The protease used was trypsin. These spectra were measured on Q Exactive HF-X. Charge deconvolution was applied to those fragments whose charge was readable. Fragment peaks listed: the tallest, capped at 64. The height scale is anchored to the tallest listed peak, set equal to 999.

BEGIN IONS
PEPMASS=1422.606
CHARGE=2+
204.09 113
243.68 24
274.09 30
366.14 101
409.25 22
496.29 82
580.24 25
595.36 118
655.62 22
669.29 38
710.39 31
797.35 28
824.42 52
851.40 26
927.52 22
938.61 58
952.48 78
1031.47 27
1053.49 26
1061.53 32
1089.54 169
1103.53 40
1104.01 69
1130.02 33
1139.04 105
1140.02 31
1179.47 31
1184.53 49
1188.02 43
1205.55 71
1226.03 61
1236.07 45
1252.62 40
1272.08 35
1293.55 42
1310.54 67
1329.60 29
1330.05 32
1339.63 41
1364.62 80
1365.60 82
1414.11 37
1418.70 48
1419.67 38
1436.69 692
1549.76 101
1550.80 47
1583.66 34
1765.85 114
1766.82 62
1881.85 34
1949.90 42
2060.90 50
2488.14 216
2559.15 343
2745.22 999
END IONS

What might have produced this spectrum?
1. ADAPDAGAQS[+79.9663]DSELPSYHQNDVSLDR[+6.0201] - very likely

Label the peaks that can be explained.
1436.69,y12
1089.54,y9
595.36,y5
1765.85,y15
1139.04,y21-H3PO4^2
1549.76,y13
496.29,y4
952.48,y8
1310.54,b14-H3PO4
1226.03,b24-H3PO4^2
824.42,y7
1418.70,y12-H2O
1188.02,y21^2
1949.90,y17-H3PO4
1339.63,y11
1103.53,y20-H3PO4^2
1252.62,y10
669.29,b8
1419.67,y12-NH3
1414.11,parent-NH3^2
710.39,y6
1329.60,y24^2
797.35,b9
580.24,b7-H2O
409.25,y3

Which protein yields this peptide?
Golgi-specific brefeldin A-resistance guanine nucleotide exchange factor 1 (GBF1, Q92538), residues 1290 to 1315.

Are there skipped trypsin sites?
It has none.

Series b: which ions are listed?
b8 and b9.